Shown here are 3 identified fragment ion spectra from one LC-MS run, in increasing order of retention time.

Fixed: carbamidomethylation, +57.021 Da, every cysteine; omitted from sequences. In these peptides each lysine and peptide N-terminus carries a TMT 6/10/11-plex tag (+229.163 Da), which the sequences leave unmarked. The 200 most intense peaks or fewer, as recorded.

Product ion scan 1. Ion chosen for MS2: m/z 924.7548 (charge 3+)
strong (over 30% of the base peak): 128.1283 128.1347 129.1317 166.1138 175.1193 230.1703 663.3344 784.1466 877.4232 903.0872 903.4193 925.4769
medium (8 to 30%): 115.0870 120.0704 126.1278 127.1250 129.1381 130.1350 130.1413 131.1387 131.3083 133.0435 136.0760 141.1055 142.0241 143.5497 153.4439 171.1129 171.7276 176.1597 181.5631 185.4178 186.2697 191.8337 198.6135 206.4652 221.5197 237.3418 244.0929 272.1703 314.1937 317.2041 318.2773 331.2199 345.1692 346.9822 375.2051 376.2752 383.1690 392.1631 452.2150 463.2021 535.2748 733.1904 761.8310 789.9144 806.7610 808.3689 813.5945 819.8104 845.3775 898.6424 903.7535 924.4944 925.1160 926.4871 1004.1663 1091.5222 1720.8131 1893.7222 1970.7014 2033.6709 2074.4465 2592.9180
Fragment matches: y1 175.12, tag reporter 129.13, tag reporter 128.13, b6 877.42, whole tag 230.17, tag reporter 128.13, y2++ 166.11, b4 663.33, tag reporter 130.14, tag reporter 126.13, y2 331.22, tag reporter 129.14, tag reporter 127.13, b8 1091.52, tag reporter 130.14, b3 535.27, y5++ 345.17, y2-NH3 314.19, tag reporter 131.14, b1 317.20, y7++ 452.22
Interpretation: SMSQVDVDSGIENM(+15.99)EVDENDRR at M+2 0.90

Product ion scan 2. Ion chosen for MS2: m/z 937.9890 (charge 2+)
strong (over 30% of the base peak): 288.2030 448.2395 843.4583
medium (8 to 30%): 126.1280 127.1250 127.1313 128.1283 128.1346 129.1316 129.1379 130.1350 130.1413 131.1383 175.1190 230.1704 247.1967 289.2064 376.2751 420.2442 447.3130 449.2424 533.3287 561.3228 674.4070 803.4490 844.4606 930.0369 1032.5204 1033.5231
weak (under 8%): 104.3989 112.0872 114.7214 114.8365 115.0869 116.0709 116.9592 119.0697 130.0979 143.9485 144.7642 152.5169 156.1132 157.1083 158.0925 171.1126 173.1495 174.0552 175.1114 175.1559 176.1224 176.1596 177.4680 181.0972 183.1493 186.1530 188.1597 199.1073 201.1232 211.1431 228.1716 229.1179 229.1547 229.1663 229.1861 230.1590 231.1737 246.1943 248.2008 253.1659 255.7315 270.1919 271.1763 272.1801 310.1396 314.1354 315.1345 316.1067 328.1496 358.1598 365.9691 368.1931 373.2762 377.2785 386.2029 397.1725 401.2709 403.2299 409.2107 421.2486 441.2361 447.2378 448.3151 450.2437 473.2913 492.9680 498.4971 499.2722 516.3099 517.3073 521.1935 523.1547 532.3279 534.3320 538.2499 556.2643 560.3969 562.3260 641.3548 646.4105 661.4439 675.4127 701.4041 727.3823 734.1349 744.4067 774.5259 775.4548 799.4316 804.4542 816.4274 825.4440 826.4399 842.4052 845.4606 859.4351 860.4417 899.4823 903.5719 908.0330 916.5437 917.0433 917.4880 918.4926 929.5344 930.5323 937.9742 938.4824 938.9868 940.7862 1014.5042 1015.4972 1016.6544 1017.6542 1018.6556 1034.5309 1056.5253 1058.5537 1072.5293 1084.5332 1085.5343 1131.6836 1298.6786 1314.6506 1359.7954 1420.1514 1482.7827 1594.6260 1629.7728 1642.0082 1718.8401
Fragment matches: y2 288.20, y7 843.46, b1 448.24, y1 175.12, b6 1032.52, whole tag 230.17, tag reporter 129.13, y7 isotope 844.46, tag reporter 128.13, tag reporter 128.13, tag reporter 130.14, tag reporter 127.13, tag reporter 129.14, a2 533.33, b2 561.32, b6 isotope 1033.52, tag reporter 130.14, tag reporter 126.13, tag reporter 127.13, a1 420.24, b4 803.45, y2 isotope 289.21, b3 674.41, tag reporter 131.14, b1 isotope 449.24, y2-NH3 271.18, y1-NH3 158.09, y4 516.31, b6 2nd isotope 1034.53, b3 isotope 675.41, b5 917.49, internal PTE 328.15, internal PTELD 556.26, b2 isotope 562.33, y7 2nd isotope 845.46, internal PTE-H2O 310.14, internal PT-H2O 181.10, y7-H2O 825.44, a2 isotope 534.33, b4 isotope 804.45, a3 646.41, imm(R-NH3) 112.09, internal LD-CO 201.12, whole tag isotope 231.17, a4 775.45, y2-H2O 270.19, y3 403.23, internal PTEL 441.24, y1 isotope 176.12, b1 2nd isotope 450.24, b5 isotope 918.49, y3-NH3 386.20, a1 isotope 421.25, y1-H2O 157.11, y7-H2O isotope 826.44, internal PT 199.11, internal LD 229.12, b6-H2O 1014.50, internal PT-CO 171.11, y2-NH3 isotope 272.18, y9 1072.53, internal ELD 358.16, y11 1314.65, b5-H2O 899.48, internal DPT 314.14
Interpretation: W(+31.99)ILENDPTELDLR 0.90

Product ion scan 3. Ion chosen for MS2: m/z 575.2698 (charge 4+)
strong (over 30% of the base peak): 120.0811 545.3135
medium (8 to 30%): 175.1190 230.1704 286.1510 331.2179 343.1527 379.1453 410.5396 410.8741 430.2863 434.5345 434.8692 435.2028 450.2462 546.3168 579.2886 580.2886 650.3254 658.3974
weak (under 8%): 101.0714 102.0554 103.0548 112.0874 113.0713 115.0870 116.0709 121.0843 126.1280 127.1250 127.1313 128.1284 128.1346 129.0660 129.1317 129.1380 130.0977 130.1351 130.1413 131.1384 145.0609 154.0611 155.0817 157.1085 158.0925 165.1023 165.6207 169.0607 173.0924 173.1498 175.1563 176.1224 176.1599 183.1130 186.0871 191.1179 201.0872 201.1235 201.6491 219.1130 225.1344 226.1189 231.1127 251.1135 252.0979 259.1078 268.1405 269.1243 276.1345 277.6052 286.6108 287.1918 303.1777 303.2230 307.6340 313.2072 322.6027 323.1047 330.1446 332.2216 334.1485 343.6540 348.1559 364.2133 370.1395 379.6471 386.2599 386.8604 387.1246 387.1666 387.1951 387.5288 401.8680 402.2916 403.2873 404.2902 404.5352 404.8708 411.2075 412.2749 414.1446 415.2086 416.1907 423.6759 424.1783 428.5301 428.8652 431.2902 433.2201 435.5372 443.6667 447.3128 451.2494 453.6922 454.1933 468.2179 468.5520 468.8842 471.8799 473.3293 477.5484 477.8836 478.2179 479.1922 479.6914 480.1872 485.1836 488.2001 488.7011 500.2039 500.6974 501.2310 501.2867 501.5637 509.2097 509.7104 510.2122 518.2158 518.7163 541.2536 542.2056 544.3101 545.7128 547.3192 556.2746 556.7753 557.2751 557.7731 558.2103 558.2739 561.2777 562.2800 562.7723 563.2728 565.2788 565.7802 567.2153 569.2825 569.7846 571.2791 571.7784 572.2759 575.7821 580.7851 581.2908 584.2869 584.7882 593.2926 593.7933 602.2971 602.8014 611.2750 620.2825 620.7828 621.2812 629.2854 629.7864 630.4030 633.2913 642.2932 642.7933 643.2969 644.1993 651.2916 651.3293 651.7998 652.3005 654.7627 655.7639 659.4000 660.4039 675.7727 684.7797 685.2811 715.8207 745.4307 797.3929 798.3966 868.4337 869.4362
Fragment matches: b3 545.31, imm(F) 120.08, b3 isotope 546.32, y1 175.12, y3 450.25, y5 650.33, y4 579.29, b1 331.22, b2 430.29, b4 658.40, y4 isotope 580.29, y2-NH3 286.15, whole tag 230.17, y4-H2O 561.28, y3 isotope 451.25, imm(F) isotope 121.08, y5 isotope 651.33, y8-H2O++ isotope 509.71, tag reporter 128.13, tag reporter 129.13, tag reporter 127.13, y8-H2O++ 509.21, tag reporter 128.13, internal FQ 276.13, y2 303.18, tag reporter 127.13, tag reporter 130.14, b3 2nd isotope 547.32, tag reporter 126.13, internal AF-CO 191.12, y8++ 518.22, y4-H2O isotope 562.28, tag reporter 130.14, imm(Q) 101.07, y6 797.39, tag reporter 129.14, y1-NH3 158.09, b4 isotope 659.40, internal AE 201.09, a2 402.29, imm(R-NH3) 112.09, tag reporter 131.14, y3-NH3 433.22, y8++ isotope 518.72, internal GQ 186.09, a1 303.22, b2 isotope 431.29, imm(E) 102.06, internal AE-CO 173.09, internal AF 219.11, y1-H2O 157.11, b5 745.43, y4 2nd isotope 581.29, y7 868.43, b1 isotope 332.22, internal SG 145.06, y6 isotope 798.40, y11-H2O++ 675.77, y1 isotope 176.12, y8-H2O++ 2nd isotope 510.21, y7 isotope 869.44, y11++ isotope 685.28, internal FAE-H2O 330.14, b2-H2O 412.27, y11++ 684.78, y9-NH3++ 567.22, a4 630.40, internal FAE 348.16, internal LS-H2O 183.11, internal LS 201.12, b4 2nd isotope 660.40
Interpretation: TVDLSGQAFDEAFAEFQR plus a calcium ion in place of two protons (+37.947 Da), site not determined 0.90

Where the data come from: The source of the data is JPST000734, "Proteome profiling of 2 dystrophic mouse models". Taxonomy: Mus musculus. The proteins underwent trypsin digestion. Note that the data were acquired on Q Exactive with HCD fragmentation.